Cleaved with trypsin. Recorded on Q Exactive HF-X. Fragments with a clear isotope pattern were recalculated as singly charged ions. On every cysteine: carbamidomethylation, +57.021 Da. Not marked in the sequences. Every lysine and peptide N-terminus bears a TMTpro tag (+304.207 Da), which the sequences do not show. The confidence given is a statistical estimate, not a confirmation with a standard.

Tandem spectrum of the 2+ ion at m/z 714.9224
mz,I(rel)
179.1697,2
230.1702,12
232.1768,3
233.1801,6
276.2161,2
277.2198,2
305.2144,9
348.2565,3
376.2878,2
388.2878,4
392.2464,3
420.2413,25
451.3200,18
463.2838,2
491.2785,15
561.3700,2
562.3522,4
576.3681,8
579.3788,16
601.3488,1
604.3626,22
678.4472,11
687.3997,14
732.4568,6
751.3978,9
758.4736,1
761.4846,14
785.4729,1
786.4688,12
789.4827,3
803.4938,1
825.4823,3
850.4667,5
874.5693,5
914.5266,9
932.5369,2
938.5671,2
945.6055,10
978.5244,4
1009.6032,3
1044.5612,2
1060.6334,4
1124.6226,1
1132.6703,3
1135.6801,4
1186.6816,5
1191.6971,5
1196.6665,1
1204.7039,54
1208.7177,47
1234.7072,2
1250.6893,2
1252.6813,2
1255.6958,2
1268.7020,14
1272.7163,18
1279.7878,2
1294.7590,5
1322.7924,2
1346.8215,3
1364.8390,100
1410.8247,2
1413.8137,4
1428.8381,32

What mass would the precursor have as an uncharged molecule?
Applying (m/z − 1.00728) × 2 yields 1427.830 Da.

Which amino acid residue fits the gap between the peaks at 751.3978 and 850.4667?
The gap comes to 99.0689. The residue that fits is valine (V), residue mass 99.0684.

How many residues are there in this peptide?
Residues: 7.

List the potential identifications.
  DALM(ox)VQK, 0.99

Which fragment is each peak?
451.3200 [y1+] | 579.3788 [y2+] | 678.4472 [y3+] | 825.4823 [y4+] | 938.5671 [y5+] | 1009.6032 [y6+] | 420.2413 [b1+] | 491.2785 [b2+] | 604.3626 [b3+] | 751.3978 [b4+] | 850.4667 [b5+] | 978.5244 [b6+] | 561.3700 [y2-H2O+] | 562.3522 [y2-NH3+] | 761.4846 [y4-CH4SO+] | 874.5693 [y5-CH4SO+] | 945.6055 [y6-CH4SO+] | 687.3997 [b4-CH4SO+] | 786.4688 [b5-CH4SO+] | 914.5266 [b6-CH4SO+] | 392.2464 [a1+] | 463.2838 [a2+] | 576.3681 [a3+] | 1428.8381 [precursor+] | 305.2144 [whole tag]

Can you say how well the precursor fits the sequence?
The calculated value is m/z 714.9224, and the resulting error is -0.1 ppm.